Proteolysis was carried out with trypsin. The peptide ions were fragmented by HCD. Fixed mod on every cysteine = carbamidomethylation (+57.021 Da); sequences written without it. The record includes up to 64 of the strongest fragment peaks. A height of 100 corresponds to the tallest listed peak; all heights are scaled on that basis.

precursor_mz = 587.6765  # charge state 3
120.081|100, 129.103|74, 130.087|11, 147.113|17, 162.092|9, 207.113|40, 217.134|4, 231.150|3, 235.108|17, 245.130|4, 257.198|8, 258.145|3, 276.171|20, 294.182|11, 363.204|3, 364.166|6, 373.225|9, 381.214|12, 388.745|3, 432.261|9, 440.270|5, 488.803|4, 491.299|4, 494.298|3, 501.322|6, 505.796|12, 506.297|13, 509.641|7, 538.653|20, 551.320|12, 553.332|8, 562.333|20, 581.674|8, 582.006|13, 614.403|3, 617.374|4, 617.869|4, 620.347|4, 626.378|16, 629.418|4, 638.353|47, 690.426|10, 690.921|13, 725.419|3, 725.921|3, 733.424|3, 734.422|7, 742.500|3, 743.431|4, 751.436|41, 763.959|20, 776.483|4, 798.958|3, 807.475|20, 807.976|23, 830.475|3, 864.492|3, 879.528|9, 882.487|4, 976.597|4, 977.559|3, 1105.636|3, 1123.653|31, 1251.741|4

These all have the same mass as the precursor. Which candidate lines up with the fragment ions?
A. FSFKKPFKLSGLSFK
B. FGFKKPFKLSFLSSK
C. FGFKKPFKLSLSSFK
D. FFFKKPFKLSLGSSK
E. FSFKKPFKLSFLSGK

Selected: A, FSFKKPFKLSGLSFK. Matched b and y ions per candidate: 19 for A, 2 for B, 5 for C, 2 for D and 16 for E.

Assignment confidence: 99%
Interpreted peaks:
F immonium	120.081
y1-H2O+	129.103
y6+	638.353
y7+	751.436
a2+	207.113
y14++ M+1	807.976
y14++	807.475
b9++	562.333
y2-H2O+	276.171
y13++	763.959
y14+++	538.653
b2+	235.108
y1+	147.113
y11++	626.378
precursor-H2O+++ M+1	582.006
y12++ M+1	690.921
b8++ M+1	506.297
y3+	381.214
b8++	505.796
y5+	551.320
y1-NH3+	130.087
y2+	294.182
y12++	690.426
y8+	879.528
internal-KPF	373.225
precursor-H2O+++	581.674
b9-H2O++	553.332
internal-KK	257.198
b13++	734.422
y13+++	509.641
b3-H2O+	364.166
internal-FKKP	501.322
y8++	440.270
internal-PF	245.130
y11-NH3++	617.869
y11-H2O++	617.374
internal-SFKK	491.299
internal-PF-CO	217.134
y11+	1251.741
b7+	882.487
internal-LSG	258.145
y7-H2O+	733.424
y3-H2O+	363.204
b13-H2O++ M+1	725.921
b14-H2O++	798.958
y4+	494.298
b13-H2O++	725.419